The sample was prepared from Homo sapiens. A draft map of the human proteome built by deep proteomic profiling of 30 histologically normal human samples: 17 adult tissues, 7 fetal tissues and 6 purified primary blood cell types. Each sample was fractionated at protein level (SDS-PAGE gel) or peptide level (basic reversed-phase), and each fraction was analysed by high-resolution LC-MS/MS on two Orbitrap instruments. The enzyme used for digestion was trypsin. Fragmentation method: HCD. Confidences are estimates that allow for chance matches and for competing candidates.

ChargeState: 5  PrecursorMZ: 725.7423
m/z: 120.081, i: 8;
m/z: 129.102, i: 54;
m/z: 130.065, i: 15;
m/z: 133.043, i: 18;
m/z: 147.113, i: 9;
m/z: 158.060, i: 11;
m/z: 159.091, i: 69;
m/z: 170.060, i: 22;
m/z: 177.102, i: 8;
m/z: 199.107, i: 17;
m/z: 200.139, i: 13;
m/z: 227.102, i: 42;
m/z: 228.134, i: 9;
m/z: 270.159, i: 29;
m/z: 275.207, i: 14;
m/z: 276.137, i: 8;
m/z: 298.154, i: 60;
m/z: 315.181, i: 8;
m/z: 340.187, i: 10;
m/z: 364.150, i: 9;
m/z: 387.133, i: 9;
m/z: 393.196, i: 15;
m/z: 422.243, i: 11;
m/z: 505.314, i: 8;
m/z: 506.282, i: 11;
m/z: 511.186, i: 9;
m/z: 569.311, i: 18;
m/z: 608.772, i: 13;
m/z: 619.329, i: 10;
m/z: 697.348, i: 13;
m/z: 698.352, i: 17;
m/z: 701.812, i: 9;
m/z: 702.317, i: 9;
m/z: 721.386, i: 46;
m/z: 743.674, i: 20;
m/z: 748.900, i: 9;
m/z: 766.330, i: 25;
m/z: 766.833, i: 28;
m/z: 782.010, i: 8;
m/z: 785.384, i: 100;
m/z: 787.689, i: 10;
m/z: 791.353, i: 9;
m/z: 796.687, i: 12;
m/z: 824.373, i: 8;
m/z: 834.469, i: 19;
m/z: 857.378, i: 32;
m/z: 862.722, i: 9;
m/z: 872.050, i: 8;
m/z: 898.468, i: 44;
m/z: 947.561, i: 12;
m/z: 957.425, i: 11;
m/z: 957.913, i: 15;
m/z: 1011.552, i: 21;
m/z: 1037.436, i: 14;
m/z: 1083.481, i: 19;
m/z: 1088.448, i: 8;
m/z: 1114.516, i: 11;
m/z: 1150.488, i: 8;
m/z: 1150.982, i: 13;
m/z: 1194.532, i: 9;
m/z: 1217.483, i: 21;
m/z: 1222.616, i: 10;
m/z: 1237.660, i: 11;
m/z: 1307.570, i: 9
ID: WKGFSEEHNTWEPEKNLDC[+57.0215]PELISEFM[+15.9949]KK (confidence 99%)
Theoretical neutral mass: 3623.6701 Da; Precursor error: +1.4 ppm; Bond coverage: 14 of 28; Source protein: Chromobox protein homolog 5 (CBX5, P45973); Location: 41-69; Protein's organism: Homo sapiens; Measured neutral mass: 3623.675 Da; Order taken from the database: W1-K2, G3-T10, P13-D18, P20-E21
Assigned peaks: 785.384 is y6 | 159.091 is imm W | 298.154 is b2-NH3 | 129.102 is y1-H2O | 721.386 is y6-CH4SO | 898.468 is y7 | 227.102 is internal EP | 766.833 is b12^2 iso1 | 766.330 is b12^2 | 1011.552 is y8 | 834.469 is y7-CH4SO | 569.311 is y4 | 133.043 is imm C(cam) | 698.352 is y5 | 199.107 is internal EP-CO | 393.196 is y6^2 | 275.207 is y2 | 200.139 is internal NL-CO | 697.348 is internal PEKNLD | 608.772 is b10^2 | 947.561 is y8-CH4SO | 796.687 is b19^3 | 1114.516 is b18^2 | 1237.660 is y10 | 506.282 is y8^2 | 422.243 is y3 | 619.329 is y10^2 | 340.187 is internal PEL | 702.317 is b11^2 iso1 | 387.133 is internal C[+57.0215]PE | 701.812 is b11^2 | 1194.532 is b19^2 | 511.186 is internal SEFM[+15.9949] | 1307.570 is b21^2 | 364.150 is internal FSE | 147.113 is y1 | 228.134 is internal NL | 315.181 is b2 | 505.314 is y4-CH4SO | 120.081 is imm F | 276.137 is internal M[+15.9949]K | 872.050 is b21^3